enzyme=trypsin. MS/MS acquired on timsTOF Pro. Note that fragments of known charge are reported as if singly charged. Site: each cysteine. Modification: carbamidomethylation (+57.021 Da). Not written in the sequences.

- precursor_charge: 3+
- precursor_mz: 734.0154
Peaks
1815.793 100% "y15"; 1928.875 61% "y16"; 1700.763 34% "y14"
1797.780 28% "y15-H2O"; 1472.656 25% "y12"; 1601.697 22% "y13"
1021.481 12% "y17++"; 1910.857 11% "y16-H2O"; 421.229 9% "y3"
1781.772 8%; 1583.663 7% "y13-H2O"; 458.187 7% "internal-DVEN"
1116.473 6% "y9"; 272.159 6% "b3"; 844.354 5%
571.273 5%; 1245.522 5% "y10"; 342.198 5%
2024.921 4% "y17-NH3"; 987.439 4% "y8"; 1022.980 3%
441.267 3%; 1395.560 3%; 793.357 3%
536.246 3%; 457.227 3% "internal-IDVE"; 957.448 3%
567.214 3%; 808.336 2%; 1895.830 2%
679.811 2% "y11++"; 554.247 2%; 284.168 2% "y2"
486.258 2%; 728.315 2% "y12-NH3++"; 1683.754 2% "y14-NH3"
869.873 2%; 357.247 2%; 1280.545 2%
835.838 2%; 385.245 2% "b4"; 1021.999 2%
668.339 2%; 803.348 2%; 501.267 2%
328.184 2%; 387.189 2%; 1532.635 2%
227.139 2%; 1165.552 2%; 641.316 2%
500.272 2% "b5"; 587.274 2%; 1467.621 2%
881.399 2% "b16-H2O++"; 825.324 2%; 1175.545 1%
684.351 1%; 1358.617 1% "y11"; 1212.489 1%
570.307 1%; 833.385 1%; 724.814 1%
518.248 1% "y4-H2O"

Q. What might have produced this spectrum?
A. SALIDVENIEEHNAEDHHK
Est. probability: 0.99

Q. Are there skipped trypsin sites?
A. No missed cleavages.

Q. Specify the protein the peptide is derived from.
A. Disintegrin and metalloproteinase domain-containing protein 7 (Adam7, O35227), residues 179 to 197.

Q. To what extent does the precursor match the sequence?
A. Calc. m/z 734.0137, error +2.3 ppm.

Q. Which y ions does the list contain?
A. y2, y3, y8, y9, y10, y11, y12, y13, y14, y15, y16 and y17.